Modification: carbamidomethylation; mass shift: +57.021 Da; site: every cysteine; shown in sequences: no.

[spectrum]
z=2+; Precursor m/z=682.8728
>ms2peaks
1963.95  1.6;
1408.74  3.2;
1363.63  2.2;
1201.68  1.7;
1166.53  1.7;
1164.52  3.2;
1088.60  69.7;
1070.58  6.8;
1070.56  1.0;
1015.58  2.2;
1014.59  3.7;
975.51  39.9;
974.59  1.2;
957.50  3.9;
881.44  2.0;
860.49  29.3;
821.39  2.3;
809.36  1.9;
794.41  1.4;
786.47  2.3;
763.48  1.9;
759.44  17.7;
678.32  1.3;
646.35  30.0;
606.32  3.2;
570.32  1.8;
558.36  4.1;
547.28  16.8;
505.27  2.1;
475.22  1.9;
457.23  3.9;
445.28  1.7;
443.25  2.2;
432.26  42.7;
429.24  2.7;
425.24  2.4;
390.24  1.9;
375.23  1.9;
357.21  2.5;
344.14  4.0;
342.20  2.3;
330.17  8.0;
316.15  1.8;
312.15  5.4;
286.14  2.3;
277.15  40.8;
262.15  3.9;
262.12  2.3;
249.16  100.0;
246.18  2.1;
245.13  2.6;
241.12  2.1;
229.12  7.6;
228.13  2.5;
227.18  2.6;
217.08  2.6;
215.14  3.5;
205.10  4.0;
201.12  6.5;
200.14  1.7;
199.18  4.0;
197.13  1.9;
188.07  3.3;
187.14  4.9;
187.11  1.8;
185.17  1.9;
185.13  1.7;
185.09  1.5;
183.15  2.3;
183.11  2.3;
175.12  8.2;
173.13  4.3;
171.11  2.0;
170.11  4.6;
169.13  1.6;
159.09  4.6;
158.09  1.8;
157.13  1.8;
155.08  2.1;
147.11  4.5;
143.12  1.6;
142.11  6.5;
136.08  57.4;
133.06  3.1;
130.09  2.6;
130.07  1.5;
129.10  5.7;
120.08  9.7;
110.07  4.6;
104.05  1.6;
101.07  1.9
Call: YILDTLVN[Deamidated]GLSR, 99%
Mods: deamidation on N8; Chemical formula: C61H101N15O20; Mass error: -2.7 ppm; Share of listed intensity explained: 80%; Bonds covered: 11 of 11; Source protein: glutamine--fructose-6-phosphate transaminase (isomerizing) (SMACR_00314, A0A8S9A5X9); Protein positions: 18-29; Taxon: Sordaria macrospora; Order not shown by the fragments: none
Peak annotations: y1 at 175.12; y2 at 262.15; y3 at 375.23; y4 at 432.26; y5 at 547.28; y6 at 646.35; y7 at 759.44; y8 at 860.49; y9 at 975.51; y10 at 1088.60; y11 at 1201.68; b2 at 277.15; b3 at 390.24; b4 at 505.27; b5 at 606.32; y1-NH3 at 158.09; y2-NH3 at 245.13; y9-H2O at 957.50; y10-H2O at 1070.58; a2 at 249.16; int(GL-CO) at 143.12; int(GL) at 171.11; int(LS-CO) at 173.13; int(LS-H2O) at 183.11; int(TL-CO) at 187.14; int(TL-H2O) at 197.13; int(IL-CO) at 199.18; int(LS) at 201.12; int(TL) at 215.14; int(DT) at 217.08; int(IL) at 227.18; int(LD) at 229.12; int(N[Deamidated]GL) at 286.14; int(LDT-H2O) at 312.15; int(LDT) at 330.17; int(ILD) at 342.20; int(DTLV) at 429.24; int(ILDT) at 443.25; immonium Y at 136.08

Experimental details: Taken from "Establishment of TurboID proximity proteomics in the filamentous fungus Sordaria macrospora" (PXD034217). Species: Sordaria macrospora. Digestion was done with trypsin. MS/MS acquired on Q Exactive HF. The software merged each recognised isotope cluster into one peak at charge 1.